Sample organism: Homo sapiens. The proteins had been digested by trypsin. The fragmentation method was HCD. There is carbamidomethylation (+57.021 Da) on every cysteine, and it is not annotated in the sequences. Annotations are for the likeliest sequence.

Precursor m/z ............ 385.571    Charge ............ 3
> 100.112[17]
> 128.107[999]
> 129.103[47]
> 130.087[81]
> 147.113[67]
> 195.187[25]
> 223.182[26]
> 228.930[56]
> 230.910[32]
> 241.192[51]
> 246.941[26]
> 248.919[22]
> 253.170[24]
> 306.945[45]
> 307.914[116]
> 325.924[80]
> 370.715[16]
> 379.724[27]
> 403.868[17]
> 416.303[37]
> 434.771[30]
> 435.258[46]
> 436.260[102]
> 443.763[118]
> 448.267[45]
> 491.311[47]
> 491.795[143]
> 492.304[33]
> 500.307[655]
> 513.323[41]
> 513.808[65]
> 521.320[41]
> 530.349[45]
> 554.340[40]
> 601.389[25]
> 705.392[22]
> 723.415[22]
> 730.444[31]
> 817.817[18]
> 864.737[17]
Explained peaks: 147.113 y1 +K | 416.303 y3 +RL | 530.349 y4 +N | 601.389 y5 +A | 730.444 y6 +E | 443.763 y7^2+ +R | 500.307 y8^2+ +L | 554.340 b4 | 448.267 b7^2+ +ANR | 129.103 y1-18 | 130.087 y1-17 | 513.323 y4-17 | 434.771 y7-18^2+ | 435.258 y7-17^2+ | 491.311 y8-18^2+ | 491.795 y8-17^2+ | 128.107 a1 | 241.192 a2
Hits:
  (ac)-LLREANRLK - 99%
PTMs: acetylation on the N-terminus | Calculated monoisotopic mass: 1153.6931 Da | Share of listed intensity explained: 75% | Organism: Homo sapiens | Neutral mass: 1153.691 Da | Residues the ladder does not order: none